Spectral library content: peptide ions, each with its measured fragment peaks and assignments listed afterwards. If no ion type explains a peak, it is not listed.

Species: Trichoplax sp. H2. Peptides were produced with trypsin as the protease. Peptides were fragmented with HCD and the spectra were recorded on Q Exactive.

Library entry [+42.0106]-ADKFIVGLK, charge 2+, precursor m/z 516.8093
72.081 36 imm V
84.081 25 imm K-NH3
86.061 4 a1
86.097 100 imm L/I
114.055 4 b1
120.081 22 imm F
129.102 51 y1-H2O
130.086 13 y1-NH3
147.113 26 y1
171.112 4 int GL
185.164 22 int IV-CO
213.159 9 int IV
244.129 8 int DK
260.195 4 y2
317.218 11 y3
416.286 9 y4
460.281 4 y8^2+
507.801 4 parent-H2O^2+
529.371 4 y5
676.437 16 y6
Est. probability: 99%

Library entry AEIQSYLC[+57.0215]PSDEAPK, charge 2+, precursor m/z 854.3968
129.102 8 y1-H2O
133.043 10 imm C(cam)
136.075 16 imm Y
147.112 13 y1
173.091 36 a2
201.087 100 b2
216.097 22 int QS
226.156 11 y2-H2O
242.150 75 int IQ
244.165 53 y2
314.172 22 b3
315.202 18 y3
329.183 12 int IQS
429.160 10 int PSDE
444.243 14 y4
500.195 16 int PSDEA
688.817 13 y12-H2O^2+
743.356 96 y7
903.386 83 y8
1016.478 33 y9
1179.532 39 y10
1266.578 57 y11
Est. probability: 99%